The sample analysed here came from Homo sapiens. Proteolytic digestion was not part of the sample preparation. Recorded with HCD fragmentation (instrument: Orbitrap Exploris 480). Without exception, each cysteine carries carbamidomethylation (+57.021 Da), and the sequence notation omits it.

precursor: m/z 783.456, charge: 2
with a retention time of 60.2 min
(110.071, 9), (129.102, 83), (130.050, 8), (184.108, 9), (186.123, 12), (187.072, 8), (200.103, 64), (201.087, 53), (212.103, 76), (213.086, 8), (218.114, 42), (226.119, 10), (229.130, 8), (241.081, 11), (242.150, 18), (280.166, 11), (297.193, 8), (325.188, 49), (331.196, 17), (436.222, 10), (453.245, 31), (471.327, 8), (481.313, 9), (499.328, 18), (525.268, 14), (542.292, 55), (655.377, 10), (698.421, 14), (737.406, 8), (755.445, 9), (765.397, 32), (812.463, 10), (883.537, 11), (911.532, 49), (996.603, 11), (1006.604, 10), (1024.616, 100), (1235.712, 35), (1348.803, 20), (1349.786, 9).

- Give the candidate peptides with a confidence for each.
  {"GKVTIAQGGVLPNIQA": 0.99}

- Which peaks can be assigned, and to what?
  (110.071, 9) [unassigned], (129.102, 83) [unassigned], (130.050, 8) [unassigned], (184.108, 9) [PN-CO internal], (186.123, 12) [b2], (187.072, 8) [unassigned], (200.103, 64) [y2-H2O], (201.087, 53) [y2-NH3], (212.103, 76) [PN internal], (213.086, 8) [unassigned], (218.114, 42) [y2], (226.119, 10) [unassigned], (229.130, 8) [unassigned], (241.081, 11) [unassigned], (242.150, 18) [IQ internal], (280.166, 11) [unassigned], (297.193, 8) [unassigned], (325.188, 49) [LPN internal], (331.196, 17) [y3], (436.222, 10) [unassigned], (453.245, 31) [PNIQ internal], (471.327, 8) [a5], (481.313, 9) [b5-H2O], (499.328, 18) [b5], (525.268, 14) [y5-NH3], (542.292, 55) [y5], (655.377, 10) [y6], (698.421, 14) [b7], (737.406, 8) [unassigned], (755.445, 9) [b8], (765.397, 32) [unassigned], (812.463, 10) [b9], (883.537, 11) [a10], (911.532, 49) [b10], (996.603, 11) [unassigned], (1006.604, 10) [b11-H2O], (1024.616, 100) [b11], (1235.712, 35) [b13], (1348.803, 20) [b14], (1349.786, 9) [unassigned].

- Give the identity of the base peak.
  m/z 1024.616 represents b11, namely the first 11 residues (GKVTIAQGGVL), charge 1+.

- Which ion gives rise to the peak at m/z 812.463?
  The ion b9 accounts for m/z 812.463: the first 9 residues (GKVTIAQGG), charge 1+.

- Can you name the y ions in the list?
  y2, y3, y5 and y6.